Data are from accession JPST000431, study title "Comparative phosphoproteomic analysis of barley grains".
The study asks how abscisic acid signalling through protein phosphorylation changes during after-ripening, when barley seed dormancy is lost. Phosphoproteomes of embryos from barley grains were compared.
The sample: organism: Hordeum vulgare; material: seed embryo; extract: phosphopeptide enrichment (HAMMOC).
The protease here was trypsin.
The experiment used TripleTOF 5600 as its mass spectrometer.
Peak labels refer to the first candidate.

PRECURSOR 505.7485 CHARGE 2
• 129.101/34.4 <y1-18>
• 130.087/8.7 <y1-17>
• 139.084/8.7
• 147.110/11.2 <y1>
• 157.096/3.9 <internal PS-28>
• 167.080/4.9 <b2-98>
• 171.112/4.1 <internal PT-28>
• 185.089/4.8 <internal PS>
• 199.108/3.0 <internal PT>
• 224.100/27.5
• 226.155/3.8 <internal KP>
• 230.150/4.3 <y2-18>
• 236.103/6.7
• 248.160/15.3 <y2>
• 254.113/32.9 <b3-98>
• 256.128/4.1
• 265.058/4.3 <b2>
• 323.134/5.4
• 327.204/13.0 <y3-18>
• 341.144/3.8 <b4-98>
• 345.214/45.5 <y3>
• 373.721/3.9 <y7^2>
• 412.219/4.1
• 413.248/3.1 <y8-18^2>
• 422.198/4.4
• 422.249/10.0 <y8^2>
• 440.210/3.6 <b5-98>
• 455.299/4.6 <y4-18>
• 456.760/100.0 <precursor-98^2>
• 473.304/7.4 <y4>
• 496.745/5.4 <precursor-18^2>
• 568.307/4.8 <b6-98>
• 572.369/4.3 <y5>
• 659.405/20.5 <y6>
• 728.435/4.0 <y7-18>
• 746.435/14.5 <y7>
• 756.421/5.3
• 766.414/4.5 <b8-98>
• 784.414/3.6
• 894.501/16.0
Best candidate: S[Phospho]PSSVKPTK
Match confidence: almost certain, 99%
Modifications: phosphorylation on S1
Calculated mass: 1009.4845 Da
Precursor mass error: -2.1 ppm
Share of listed intensity explained: 82%
Cleavages seen: 8 of 8
Measured neutral mass: 1009.482 Da
Order not shown by the fragments: none